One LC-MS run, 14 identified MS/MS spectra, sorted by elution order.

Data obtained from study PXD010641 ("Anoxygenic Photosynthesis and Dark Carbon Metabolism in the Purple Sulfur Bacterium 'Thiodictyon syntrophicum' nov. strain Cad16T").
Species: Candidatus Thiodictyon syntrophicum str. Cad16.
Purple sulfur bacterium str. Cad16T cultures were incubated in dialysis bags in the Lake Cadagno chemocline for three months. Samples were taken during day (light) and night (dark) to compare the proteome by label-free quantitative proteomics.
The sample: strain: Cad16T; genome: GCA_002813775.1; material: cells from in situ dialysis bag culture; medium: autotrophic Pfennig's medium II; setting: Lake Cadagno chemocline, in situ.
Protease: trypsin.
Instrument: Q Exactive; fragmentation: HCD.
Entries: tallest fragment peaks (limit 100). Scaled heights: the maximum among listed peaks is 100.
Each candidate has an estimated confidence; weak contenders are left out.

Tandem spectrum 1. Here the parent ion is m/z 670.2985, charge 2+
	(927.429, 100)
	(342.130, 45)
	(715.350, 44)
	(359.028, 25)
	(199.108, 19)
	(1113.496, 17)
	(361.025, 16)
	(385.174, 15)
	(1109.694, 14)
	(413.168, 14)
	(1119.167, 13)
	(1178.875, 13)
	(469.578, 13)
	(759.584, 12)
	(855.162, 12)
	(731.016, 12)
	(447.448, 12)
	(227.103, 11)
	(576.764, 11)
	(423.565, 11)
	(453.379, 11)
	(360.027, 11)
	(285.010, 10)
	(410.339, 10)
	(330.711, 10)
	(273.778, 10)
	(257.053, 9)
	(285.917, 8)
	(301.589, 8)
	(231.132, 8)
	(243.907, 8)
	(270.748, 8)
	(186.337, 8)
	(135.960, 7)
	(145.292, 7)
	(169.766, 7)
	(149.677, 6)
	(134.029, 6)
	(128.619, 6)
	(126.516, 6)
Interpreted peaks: 927.429 is y10; 342.130 is b3; 715.350 is y8; 199.108 is a2; 1113.496 is y12; 385.174 is a4; 413.168 is b4; 227.103 is b2
Assignment: PEDAPDGSGPGGQR 90%

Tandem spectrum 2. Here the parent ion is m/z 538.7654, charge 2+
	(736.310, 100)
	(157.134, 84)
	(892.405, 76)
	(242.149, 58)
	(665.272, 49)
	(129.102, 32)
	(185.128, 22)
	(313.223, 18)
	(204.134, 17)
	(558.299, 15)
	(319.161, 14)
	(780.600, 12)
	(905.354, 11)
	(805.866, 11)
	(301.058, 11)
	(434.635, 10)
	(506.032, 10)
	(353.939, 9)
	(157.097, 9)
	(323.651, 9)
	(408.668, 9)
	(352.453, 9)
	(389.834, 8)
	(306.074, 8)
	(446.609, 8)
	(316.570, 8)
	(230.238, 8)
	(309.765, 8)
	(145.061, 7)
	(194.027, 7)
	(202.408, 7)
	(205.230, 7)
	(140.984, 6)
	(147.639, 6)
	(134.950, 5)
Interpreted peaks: 736.310 is y8; 157.134 is a2; 892.405 is y10; 242.149 is b3; 665.272 is y7; 129.102 is y1-H2O; 185.128 is b2; 204.134 is y2; 319.161 is y3; 157.097 is int GV; 145.061 is int SG
Assignment: ALGVASSGDDGK 99%

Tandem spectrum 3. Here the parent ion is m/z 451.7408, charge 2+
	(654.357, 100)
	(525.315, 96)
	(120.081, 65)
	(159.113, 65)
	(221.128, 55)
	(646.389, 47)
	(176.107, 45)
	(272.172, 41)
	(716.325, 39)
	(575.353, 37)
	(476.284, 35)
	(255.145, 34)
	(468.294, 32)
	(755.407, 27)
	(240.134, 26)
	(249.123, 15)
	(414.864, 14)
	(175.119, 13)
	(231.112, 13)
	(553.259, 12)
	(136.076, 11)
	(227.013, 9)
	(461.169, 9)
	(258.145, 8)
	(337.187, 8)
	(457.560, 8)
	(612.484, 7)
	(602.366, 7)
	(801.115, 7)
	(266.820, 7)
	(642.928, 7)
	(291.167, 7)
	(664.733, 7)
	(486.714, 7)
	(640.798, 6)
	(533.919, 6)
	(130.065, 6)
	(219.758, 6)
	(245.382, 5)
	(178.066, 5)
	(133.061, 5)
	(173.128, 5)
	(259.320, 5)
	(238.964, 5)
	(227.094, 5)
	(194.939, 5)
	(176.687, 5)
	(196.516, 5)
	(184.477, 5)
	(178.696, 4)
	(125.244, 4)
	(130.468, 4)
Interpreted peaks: 654.357 is y6; 525.315 is y5; 120.081 is imm F; 221.128 is a2; 272.172 is y2; 255.145 is y2-NH3; 468.294 is y4; 755.407 is y7; 249.123 is b2; 175.119 is y1; 231.112 is b2-H2O
Assignment: FTEGPVPR 99%

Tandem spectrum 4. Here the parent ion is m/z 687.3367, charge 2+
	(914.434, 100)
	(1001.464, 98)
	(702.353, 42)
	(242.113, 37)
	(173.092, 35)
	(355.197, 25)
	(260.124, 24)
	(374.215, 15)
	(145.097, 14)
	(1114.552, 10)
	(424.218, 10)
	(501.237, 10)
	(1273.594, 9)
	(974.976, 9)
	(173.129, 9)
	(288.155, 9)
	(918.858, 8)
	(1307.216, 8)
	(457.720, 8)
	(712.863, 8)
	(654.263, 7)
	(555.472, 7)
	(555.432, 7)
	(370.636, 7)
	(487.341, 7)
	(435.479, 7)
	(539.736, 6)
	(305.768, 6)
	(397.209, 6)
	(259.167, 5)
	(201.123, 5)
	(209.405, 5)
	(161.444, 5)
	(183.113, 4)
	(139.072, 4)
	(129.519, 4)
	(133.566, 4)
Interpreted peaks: 914.434 is y9; 1001.464 is y10; 702.353 is y7; 242.113 is b3-H2O; 173.092 is b2; 355.197 is b4-H2O; 260.124 is b3; 374.215 is y4; 145.097 is a2; 1114.552 is y11; 501.237 is y10 2+; 173.129 is int SI-CO; 288.155 is int SIS; 457.720 is y9 2+; 201.123 is int SI; 183.113 is int SI-H2O
Assignment: TASISPDVNDAGAR 90%

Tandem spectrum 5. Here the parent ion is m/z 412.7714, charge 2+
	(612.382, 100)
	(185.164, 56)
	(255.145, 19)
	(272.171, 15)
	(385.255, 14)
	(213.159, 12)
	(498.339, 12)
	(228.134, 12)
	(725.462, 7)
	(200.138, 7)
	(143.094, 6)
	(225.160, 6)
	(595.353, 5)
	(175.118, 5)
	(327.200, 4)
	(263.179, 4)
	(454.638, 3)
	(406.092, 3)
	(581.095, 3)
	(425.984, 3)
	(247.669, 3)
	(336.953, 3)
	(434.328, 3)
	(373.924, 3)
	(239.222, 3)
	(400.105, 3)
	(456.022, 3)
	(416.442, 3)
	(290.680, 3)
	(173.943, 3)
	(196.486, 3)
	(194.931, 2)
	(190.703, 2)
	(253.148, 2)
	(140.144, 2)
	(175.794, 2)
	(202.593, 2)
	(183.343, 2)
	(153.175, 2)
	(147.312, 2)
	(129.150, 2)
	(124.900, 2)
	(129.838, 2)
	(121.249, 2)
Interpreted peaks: 612.382 is y5; 185.164 is a2; 255.145 is y2-NH3; 272.171 is y2; 385.255 is y3; 213.159 is b2; 498.339 is y4; 228.134 is int IN; 725.462 is y6; 200.138 is int IN-CO; 595.353 is y5-NH3; 175.118 is y1; 327.200 is b3
Assignment: VINILPR 99%

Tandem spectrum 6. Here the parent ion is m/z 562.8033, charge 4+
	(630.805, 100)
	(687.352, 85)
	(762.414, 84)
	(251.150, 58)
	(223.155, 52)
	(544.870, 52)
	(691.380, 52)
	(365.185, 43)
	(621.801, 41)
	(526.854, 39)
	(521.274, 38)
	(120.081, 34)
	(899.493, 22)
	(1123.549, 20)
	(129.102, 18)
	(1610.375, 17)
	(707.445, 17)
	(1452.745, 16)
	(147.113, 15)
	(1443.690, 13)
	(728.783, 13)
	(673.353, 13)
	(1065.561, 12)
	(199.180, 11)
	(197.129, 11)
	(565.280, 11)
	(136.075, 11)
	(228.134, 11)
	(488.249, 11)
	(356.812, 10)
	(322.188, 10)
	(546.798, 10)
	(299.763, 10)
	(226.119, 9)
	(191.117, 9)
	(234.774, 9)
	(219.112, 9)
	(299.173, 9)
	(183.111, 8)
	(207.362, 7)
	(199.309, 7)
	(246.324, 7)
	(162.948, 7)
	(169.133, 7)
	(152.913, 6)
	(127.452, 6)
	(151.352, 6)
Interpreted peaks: 630.805 is b13 2+; 687.352 is b14 2+; 762.414 is y8; 251.150 is b2; 223.155 is a2; 691.380 is y7; 365.185 is y3; 621.801 is b13-H2O 2+; 521.274 is y5; 129.102 is y1-H2O; 147.113 is y1; 228.134 is int NI; 322.188 is b3; 299.173 is int AGLG
Assignment: HIAAASQTGHATNIIAGLGVSMK 90%

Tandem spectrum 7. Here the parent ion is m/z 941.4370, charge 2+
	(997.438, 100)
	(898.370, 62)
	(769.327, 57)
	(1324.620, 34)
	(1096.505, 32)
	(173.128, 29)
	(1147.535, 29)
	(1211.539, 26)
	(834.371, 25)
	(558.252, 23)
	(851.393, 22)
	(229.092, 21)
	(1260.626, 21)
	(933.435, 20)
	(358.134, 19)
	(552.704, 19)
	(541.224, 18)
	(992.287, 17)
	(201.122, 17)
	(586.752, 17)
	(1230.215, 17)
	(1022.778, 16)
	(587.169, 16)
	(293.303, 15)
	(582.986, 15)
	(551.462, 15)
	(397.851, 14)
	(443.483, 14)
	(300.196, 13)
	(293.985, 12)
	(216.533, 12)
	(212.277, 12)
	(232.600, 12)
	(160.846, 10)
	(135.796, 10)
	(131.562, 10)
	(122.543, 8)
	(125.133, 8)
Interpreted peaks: 997.438 is y8; 898.370 is y7; 769.327 is y6; 1324.620 is y11; 1096.505 is y9; 173.128 is a2; 1147.535 is y10-CH4SO; 1211.539 is y10; 834.371 is y7-CH4SO; 558.252 is b5; 229.092 is int NN; 1260.626 is y11-CH4SO; 933.435 is y8-CH4SO; 358.134 is int NNE; 541.224 is b5-NH3; 201.122 is b2
Assignment: SLNNELDVVEGM[Oxidation]QFDR 90%

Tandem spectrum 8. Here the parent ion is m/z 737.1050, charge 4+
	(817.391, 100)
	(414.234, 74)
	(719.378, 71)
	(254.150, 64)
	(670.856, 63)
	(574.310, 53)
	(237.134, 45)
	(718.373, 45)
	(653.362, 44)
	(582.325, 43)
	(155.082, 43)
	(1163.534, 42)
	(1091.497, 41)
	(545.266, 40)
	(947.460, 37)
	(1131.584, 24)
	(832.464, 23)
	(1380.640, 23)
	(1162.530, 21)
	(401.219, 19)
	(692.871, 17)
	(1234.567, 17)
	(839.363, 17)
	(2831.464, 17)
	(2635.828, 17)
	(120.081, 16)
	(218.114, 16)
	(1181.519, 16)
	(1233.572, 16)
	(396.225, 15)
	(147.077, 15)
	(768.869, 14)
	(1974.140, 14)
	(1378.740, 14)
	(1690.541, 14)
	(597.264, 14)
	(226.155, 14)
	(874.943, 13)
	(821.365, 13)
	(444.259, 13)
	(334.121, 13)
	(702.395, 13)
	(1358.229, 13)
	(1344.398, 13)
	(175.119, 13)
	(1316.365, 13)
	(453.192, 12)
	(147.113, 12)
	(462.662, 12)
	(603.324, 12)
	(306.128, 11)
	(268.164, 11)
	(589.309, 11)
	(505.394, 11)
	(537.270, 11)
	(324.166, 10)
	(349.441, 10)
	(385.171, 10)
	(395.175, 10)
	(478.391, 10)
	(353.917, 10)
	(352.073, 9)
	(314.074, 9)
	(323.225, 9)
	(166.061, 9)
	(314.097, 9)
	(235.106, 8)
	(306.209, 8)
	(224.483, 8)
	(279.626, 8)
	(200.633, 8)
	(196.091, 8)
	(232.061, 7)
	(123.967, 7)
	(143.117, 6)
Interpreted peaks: 817.391 is y15 2+; 254.150 is int PGV; 574.310 is y4; 237.134 is b2; 1091.497 is y9; 545.266 is y15 3+; 947.460 is b21-H2O 2+; 1380.640 is y12; 1162.530 is y10; 401.219 is int PGVF; 1234.567 is y11 isotope; 839.363 is b9; 120.081 is imm F; 1181.519 is b13-H2O; 1233.572 is y11; 768.869 is y14 2+; 597.264 is b6; 175.119 is y1; 268.164 is int IPG; 324.166 is b3
Assignment: VHSGTDGNATATSIPGVFAAGDVMDHVYR 90%

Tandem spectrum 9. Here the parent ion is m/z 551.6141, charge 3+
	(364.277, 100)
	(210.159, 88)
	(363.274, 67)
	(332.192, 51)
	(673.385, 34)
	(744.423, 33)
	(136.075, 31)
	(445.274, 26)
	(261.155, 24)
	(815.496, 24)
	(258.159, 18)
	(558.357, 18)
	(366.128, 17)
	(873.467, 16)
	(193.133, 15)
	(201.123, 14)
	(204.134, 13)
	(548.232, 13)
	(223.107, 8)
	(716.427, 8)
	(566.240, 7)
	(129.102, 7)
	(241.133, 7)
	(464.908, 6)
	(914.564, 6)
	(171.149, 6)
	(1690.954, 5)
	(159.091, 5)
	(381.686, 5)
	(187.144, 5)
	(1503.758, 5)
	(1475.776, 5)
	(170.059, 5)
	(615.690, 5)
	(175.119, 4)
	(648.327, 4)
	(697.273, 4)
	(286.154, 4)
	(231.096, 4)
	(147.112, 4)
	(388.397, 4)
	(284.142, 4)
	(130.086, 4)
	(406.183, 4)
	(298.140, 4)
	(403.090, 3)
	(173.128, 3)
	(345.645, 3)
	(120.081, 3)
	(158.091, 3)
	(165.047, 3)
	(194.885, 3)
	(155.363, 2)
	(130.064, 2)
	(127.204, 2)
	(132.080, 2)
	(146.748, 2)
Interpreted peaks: 332.192 is y4; 673.385 is y7; 744.423 is y8; 136.075 is imm Y; 445.274 is y5; 261.155 is y3; 558.357 is y6; 366.128 is b3; 873.467 is y9; 204.134 is y2; 548.232 is b5-H2O; 223.107 is a2; 566.240 is b5; 129.102 is y1-H2O; 147.112 is y1; 130.086 is y1-NH3
Assignment: YSDLSLTEADLIAGGK 90%

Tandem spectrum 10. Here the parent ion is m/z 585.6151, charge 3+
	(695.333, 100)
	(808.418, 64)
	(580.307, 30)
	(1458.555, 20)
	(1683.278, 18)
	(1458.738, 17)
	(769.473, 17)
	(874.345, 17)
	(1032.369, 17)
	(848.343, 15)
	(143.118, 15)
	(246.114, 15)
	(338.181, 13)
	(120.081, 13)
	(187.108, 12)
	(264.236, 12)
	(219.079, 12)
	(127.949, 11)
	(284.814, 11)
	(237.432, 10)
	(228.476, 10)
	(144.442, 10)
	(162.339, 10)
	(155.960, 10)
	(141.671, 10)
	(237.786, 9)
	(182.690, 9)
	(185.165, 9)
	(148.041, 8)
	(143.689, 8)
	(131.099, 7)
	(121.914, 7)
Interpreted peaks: 695.333 is y5; 808.418 is y6; 580.307 is y4; 848.343 is b8; 338.181 is y2; 219.079 is b2
Assignment: M[Oxidation]ADQISDAVLDEIYR 90%

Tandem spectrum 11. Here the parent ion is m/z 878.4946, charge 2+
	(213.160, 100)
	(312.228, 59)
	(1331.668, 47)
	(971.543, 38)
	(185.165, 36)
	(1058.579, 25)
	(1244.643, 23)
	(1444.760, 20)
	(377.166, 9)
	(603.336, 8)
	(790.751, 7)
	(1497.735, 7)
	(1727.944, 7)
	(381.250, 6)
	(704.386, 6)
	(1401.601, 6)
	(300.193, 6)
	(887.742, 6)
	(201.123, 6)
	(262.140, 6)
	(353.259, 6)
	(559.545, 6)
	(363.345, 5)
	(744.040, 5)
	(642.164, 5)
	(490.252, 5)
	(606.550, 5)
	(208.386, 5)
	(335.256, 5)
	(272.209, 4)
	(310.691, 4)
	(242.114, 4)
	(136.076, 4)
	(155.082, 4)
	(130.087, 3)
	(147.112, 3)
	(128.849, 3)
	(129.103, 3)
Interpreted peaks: 213.160 is b2; 312.228 is b3; 1331.668 is y13; 971.543 is y9; 185.165 is a2; 1058.579 is y10; 1244.643 is y12; 1444.760 is y14; 377.166 is y3; 603.336 is y5; 704.386 is y6; 300.193 is int VIS; 201.123 is int IS; 262.140 is y2; 490.252 is y4; 242.114 is int SPG; 155.082 is int PG; 130.087 is y1-NH3; 147.112 is y1; 129.103 is y1-H2O
Assignment: VLVISGESPGLTLLDDK 99%

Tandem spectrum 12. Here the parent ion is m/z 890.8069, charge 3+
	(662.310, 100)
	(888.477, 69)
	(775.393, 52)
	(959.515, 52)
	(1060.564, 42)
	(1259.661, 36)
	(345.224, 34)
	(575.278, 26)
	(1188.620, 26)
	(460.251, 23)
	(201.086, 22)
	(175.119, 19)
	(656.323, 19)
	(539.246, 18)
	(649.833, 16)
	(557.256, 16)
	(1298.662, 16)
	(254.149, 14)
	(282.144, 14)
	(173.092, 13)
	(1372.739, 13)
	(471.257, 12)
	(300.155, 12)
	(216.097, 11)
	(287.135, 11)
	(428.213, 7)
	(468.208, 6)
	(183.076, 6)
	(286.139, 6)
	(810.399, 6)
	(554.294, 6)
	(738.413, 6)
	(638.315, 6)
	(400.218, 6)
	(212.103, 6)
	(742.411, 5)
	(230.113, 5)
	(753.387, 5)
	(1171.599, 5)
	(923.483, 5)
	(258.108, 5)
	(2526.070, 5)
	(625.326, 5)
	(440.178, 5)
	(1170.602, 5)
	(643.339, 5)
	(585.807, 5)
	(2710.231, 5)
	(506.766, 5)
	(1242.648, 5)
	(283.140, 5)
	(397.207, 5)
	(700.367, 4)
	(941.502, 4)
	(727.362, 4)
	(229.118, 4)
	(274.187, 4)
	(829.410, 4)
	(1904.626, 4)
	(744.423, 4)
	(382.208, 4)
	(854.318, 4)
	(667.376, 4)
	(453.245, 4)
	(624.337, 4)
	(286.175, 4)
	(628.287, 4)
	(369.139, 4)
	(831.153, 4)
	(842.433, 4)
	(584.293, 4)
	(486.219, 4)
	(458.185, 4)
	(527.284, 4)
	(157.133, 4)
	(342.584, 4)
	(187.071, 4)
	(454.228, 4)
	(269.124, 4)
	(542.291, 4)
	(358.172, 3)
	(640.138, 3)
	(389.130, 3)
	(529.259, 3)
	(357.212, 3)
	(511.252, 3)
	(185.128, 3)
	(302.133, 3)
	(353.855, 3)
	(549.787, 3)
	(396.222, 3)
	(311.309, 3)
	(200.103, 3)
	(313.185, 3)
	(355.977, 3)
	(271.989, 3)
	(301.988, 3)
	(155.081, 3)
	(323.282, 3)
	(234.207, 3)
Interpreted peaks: 662.310 is y6; 888.477 is y8; 775.393 is y7; 959.515 is y9; 1060.564 is y10; 1259.661 is y12; 345.224 is y3; 575.278 is y5; 1188.620 is y11; 460.251 is y4; 201.086 is b2; 175.119 is y1; 656.323 is b7; 539.246 is b6-H2O; 557.256 is b6; 1298.662 is b14; 282.144 is b3-H2O; 173.092 is a2; 1372.739 is y13; 471.257 is y9-H2O 2+; 300.155 is b3; 216.097 is int SQ; 287.135 is int ASQ; 468.208 is b5-H2O; 183.076 is b2-H2O; 286.139 is int VEG; 810.399 is b9-H2O; 638.315 is b7-H2O; 400.218 is int LASQ; 212.103 is int QT-H2O; 230.113 is int QT; 1171.599 is y11-NH3; 923.483 is b10-H2O; 258.108 is int EGA; 1170.602 is y11-H2O; 585.807 is y11-H2O 2+; 727.362 is b8; 229.118 is int VE; 274.187 is y2; 286.175 is int ATL; 486.219 is b5; 157.133 is int LA-CO; 187.071 is int EG; 269.124 is int ASQ-H2O; 358.172 is int ASQA; 389.130 is int SDDA; 529.259 is a6; 357.212 is int ATLA; 185.128 is int LA; 200.103 is int QA; 313.185 is int QAL
Assignment: EAVEGAVATLASQALAQTALISDDAVR 99%

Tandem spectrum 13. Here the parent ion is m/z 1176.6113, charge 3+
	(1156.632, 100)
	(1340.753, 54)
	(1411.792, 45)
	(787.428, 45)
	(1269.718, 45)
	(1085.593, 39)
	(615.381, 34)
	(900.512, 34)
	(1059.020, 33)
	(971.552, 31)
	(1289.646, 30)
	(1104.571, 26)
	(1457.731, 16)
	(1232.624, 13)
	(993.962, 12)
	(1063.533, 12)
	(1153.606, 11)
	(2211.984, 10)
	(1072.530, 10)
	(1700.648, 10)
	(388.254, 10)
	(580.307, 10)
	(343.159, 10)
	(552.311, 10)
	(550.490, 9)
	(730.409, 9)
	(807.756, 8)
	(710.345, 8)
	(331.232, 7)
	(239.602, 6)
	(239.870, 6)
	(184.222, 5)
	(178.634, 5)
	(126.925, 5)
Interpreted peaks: 1156.632 is y13; 1340.753 is y15; 1411.792 is y16; 787.428 is y9; 1269.718 is y14; 1085.593 is y12; 615.381 is y7; 900.512 is y10; 1059.020 is b21 2+; 971.552 is y11; 1289.646 is b13; 1104.571 is b10; 1457.731 is b15; 1232.624 is b12; 993.962 is b20-NH3 2+; 388.254 is y4; 580.307 is b5; 343.159 is int LDN; 552.311 is a5; 730.409 is y8; 331.232 is y3
Assignment: LDLTHPADQLAGGPAGM[Oxidation]LDNLAAIANALGDGGLGALK 90%

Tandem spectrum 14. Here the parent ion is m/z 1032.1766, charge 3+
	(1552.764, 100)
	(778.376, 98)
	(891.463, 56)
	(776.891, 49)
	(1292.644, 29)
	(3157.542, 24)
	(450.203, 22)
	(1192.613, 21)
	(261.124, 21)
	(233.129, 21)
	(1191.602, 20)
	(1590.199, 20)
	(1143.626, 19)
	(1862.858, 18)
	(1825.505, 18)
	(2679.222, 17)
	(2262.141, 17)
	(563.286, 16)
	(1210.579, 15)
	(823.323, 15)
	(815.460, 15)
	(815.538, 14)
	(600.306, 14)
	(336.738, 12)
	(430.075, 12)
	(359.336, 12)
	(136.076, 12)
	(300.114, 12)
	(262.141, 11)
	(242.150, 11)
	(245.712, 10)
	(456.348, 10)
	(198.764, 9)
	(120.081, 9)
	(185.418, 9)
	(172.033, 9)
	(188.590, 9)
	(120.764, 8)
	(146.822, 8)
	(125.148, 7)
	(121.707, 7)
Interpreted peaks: 1552.764 is y16; 778.376 is y8; 891.463 is y9; 776.891 is y16 2+; 1292.644 is y14; 450.203 is y4; 1192.613 is y13 isotope; 261.124 is int PY; 233.129 is int PY-CO; 1191.602 is y13; 563.286 is y5; 1210.579 is b13-NH3; 136.076 is imm Y; 262.141 is y2; 242.150 is int IQ
Assignment: GGEDGVIQGALETIAMPYTGSGVLGSALGMDK 90%